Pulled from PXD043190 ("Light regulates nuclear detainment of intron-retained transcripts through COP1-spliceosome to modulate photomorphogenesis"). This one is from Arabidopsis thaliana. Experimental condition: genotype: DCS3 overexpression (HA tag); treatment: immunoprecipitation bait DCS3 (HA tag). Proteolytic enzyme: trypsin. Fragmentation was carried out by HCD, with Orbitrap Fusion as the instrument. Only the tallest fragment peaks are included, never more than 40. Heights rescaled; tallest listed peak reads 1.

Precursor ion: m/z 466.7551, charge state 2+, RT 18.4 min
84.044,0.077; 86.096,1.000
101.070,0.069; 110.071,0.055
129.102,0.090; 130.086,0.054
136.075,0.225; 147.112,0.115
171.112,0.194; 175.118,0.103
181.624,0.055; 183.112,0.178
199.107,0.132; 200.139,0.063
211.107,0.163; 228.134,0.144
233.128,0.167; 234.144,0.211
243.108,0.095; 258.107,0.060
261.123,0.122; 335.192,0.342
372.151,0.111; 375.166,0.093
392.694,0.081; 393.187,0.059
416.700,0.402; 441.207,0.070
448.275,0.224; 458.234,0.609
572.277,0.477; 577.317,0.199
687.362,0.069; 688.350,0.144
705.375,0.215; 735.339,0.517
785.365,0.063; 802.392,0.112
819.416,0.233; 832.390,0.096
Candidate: LNQEITSK, probability 99%
Bonds covered: 7 of 7 | Neutral mass: 931.496 Da | Stretches of unproven order: none
What each peak is: imm E-H2O at 84.044, imm L/I at 86.096, imm Q at 101.070, y1-H2O+ at 129.102, y1-NH3+ at 130.086, y1+ at 147.112, a2+ at 200.139, b2-NH3+ at 211.107, b2+ at 228.134, y2+ at 234.144, internal NQ at 243.108, internal QE at 258.107, y3+ at 335.192, internal NQE at 372.151, y4+ at 448.275, y5+ at 577.317, y6-H2O+ at 687.362, y6-NH3+ at 688.350, y6+ at 705.375, y7-NH3+ at 802.392, y7+ at 819.416